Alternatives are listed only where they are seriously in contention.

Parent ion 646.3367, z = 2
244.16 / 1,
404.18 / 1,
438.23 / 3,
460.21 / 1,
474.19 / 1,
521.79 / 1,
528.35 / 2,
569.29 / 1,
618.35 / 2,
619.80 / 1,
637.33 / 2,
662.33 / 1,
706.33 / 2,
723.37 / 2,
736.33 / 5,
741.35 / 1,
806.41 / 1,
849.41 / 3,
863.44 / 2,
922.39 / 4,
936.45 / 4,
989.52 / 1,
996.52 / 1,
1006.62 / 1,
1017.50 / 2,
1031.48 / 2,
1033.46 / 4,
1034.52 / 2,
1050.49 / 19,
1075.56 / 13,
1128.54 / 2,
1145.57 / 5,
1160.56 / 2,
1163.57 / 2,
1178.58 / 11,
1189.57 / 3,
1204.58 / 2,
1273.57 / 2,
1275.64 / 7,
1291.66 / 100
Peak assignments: y3 (438.23) | y7-NH3 2+ (460.21) | parent-H2O 2+ (637.33) | y5 (736.33) | y6 (849.41) | y7 (936.45) | b8 (1017.50) | y8-NH3 (1033.46) | y8 (1050.49) | b9-NH3 (1128.54) | b9 (1145.57) | y9-H2O (1160.56) | y9 (1178.58) | parent (1291.66)
ID: LKNSLFEYQK + a sodium ion in place of a proton (+21.982 Da) (site open)
Posterior probability: 0.90
Source protein: Fibrinogen alpha chain (FGA, P02671) | Organism: Homo sapiens

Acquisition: The sample was taken from Homo sapiens. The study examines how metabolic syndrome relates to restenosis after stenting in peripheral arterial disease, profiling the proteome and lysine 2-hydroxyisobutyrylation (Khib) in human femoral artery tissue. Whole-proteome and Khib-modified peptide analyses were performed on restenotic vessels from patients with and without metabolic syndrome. The digest was prepared with trypsin. Measurements were performed with timsTOF Pro as the instrument. Multiply charged fragments may be listed at their singly charged m/z, since the data were charge-deconvoluted.